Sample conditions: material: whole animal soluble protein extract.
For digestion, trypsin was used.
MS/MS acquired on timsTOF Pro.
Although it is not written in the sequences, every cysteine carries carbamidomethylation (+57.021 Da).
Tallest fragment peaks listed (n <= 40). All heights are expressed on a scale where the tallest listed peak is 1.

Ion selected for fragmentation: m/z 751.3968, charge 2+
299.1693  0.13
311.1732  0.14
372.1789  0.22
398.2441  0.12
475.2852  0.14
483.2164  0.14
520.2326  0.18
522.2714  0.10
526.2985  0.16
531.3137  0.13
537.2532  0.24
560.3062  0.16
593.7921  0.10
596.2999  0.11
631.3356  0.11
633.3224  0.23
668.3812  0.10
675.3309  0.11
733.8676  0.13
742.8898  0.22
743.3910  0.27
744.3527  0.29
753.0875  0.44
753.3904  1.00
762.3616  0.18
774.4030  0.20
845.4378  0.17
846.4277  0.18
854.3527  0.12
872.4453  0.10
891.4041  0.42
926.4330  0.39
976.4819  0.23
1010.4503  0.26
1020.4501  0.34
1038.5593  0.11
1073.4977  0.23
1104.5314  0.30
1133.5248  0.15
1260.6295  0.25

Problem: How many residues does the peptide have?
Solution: The peptide is 14 residues long.

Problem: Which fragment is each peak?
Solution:
| m/z | ion |
|---|---|
| 299.1693 | b3 |
| 398.2441 | b4 |
| 526.2985 | b5 |
| 560.3062 | y5 |
| 593.7921 | y11-NH3^2 |
| 675.3309 | y6 |
| 774.4030 | y7 |
| 845.4378 | y8 |
| 976.4819 | y9 |
| 1104.5314 | y10 |
| 1260.6295 | y12 |

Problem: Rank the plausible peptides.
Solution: LQGVQMAVDANLDK
Match confidence: fairly high, 90%

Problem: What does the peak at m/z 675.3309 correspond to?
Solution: m/z 675.3309, ion y6, the last 6 residues (DANLDK), charge 1+.